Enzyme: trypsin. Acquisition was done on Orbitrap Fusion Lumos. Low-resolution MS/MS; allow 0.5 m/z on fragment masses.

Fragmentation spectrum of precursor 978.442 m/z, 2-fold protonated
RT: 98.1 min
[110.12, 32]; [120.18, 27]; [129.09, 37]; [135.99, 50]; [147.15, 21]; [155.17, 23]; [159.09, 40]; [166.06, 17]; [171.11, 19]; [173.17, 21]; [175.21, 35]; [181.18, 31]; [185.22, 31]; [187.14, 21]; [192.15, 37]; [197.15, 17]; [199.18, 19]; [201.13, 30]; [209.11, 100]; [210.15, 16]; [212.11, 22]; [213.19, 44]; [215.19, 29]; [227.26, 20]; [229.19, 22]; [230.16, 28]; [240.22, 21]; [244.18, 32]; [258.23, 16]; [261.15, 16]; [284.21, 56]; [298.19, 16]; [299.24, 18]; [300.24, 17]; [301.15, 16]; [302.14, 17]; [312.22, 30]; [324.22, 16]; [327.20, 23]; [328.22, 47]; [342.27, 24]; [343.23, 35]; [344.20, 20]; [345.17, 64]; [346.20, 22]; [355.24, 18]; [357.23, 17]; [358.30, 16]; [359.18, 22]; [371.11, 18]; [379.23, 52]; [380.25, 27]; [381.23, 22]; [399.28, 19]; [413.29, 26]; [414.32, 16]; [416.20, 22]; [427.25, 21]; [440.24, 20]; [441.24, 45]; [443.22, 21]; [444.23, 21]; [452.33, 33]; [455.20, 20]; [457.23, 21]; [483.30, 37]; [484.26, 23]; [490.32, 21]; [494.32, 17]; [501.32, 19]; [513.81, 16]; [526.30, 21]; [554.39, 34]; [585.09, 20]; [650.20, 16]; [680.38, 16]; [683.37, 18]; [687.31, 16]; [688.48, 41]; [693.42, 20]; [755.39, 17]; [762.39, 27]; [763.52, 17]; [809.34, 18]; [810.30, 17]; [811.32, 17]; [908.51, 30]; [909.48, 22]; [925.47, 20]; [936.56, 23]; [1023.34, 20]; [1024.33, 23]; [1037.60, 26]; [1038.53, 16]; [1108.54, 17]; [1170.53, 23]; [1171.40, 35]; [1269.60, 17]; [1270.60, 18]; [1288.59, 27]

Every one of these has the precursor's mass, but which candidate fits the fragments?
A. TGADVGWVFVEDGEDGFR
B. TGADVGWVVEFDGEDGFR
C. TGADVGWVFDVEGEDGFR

Answer: C, TGADVGWVFDVEGEDGFR.

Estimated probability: 0.99
Fragment assignments: 175.21 [y1]; 379.23 [y3]; 494.32 [y4]; 680.38 [y6]; 809.34 [y7]; 908.51 [y8]; 1023.34 [y9]; 1170.53 [y10]; 1269.60 [y11]; 230.16 [b3]; 345.17 [b4]; 444.23 [b5]; 501.32 [b6]; 687.31 [b7]; 212.11 [b3-H2O]; 327.20 [b4-H2O]; 483.30 [b6-H2O]; 416.20 [a5]; 120.18 [imm. F]; 909.48 [y8 iso1]